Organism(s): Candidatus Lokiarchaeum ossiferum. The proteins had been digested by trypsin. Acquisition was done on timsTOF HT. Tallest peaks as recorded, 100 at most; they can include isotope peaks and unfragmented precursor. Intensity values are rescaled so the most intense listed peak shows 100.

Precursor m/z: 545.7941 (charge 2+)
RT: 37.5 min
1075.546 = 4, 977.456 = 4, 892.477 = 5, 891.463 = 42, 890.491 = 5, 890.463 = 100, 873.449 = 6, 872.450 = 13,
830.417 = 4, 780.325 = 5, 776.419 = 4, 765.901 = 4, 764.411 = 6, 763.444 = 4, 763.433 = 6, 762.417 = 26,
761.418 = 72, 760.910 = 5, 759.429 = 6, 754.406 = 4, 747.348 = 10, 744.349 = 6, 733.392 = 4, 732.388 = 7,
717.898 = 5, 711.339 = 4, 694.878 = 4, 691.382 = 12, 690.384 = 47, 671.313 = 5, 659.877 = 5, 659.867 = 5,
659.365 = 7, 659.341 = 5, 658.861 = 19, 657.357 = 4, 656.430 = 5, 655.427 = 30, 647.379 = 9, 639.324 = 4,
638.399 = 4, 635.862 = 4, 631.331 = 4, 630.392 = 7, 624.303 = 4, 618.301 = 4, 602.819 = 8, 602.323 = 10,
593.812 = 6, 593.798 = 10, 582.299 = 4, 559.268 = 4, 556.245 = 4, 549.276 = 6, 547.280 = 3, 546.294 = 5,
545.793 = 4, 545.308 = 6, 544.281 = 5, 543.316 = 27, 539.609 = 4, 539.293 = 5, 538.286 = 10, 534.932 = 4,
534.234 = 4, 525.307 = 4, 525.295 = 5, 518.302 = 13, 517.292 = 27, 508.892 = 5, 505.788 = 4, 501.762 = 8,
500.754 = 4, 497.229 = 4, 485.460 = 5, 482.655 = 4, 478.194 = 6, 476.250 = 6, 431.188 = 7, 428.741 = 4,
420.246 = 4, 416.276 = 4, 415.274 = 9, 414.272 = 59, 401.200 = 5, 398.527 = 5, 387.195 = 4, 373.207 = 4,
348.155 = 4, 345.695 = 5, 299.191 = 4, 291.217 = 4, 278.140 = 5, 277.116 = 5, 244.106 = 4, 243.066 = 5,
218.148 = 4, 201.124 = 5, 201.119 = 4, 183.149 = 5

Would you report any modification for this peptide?
No reportable modification.

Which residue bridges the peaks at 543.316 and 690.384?
With a residue mass of 147.068, phenylalanine (F) matches the gap of 147.068.

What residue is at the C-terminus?
Lysine, written K.

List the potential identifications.
SLEAFEPVAK
Assignment confidence: 99%

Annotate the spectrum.
218.148 is y2+; 414.272 is y4+; 543.316 is y5+; 690.384 is y6+; 345.695 is y6++; 761.418 is y7+; 890.463 is y8+; 201.124 is b2+; 401.200 is b4+; 525.307 is y5-H2O+; 872.450 is y8-H2O+; 373.207 is a4+; 545.793 is p++; 348.155 is EAF internal; 415.274 is y4+ iso1; 416.276 is y4+ iso2; 546.294 is p++ iso1; 691.382 is y6+ iso1; 762.417 is y7+ iso1; 873.449 is y8-H2O+ iso1; 891.463 is y8+ iso1

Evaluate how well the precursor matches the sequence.
The error is +2.8 ppm, given a calculated m/z of 545.7926.

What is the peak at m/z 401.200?
Ion: b4+. m/z: 401.200. Corresponds to the first 4 residues (SLEA), charge 1+.

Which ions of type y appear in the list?
y2, y4, y5, y6, y7 and y8.

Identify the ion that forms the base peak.
The ion observed at m/z 890.463 is y8+. It represents the last 8 residues (EAFEPVAK), charge 1+.